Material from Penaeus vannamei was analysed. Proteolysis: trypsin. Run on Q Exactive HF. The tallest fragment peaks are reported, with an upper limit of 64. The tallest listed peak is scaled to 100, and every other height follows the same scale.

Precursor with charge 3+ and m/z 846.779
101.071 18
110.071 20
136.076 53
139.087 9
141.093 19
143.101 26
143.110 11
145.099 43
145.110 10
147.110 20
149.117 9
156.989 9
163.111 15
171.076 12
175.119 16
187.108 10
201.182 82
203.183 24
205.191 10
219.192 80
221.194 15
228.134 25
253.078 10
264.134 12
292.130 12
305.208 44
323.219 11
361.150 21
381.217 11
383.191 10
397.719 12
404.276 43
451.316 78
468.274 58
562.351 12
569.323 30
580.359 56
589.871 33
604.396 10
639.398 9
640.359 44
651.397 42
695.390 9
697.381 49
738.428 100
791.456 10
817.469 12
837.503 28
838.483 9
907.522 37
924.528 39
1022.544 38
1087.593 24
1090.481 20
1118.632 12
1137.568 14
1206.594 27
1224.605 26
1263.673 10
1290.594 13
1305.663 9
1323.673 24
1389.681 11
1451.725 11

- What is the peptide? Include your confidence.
  [+304.2054]-YTAGPLDN[+0.9840]SVQYSVSAEK[+304.2054]
Conf.: 99%

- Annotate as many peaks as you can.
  {"101.071": "Imm-Q", "136.076": "Imm-Y", "187.108": "SV internal", "228.134": "VQ internal", "264.134": "QY-CO internal", "292.130": "QY internal", "383.191": "GPLD internal", "451.316": "y1", "468.274": "b1", "562.351": "y2-H2O", "569.323": "b2", "580.359": "y2", "640.359": "b3", "651.397": "y3", "697.381": "b4", "738.428": "y4", "837.503": "y5", "907.522": "b6", "924.528": "y6", "1022.544": "b7", "1087.593": "y7", "1137.568": "b8", "1206.594": "b9-H2O", "1224.605": "b9", "1305.663": "b10-H2O", "1323.673": "b10", "1451.725": "b11"}

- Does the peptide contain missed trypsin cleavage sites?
  No site was missed.

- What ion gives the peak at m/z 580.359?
  The identity of the m/z 580.359 peak is y2: the last 2 residues (EK), charge 1+.

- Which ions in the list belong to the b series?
  b1, b2, b3, b4, b6, b7, b8, b9, b10 and b11.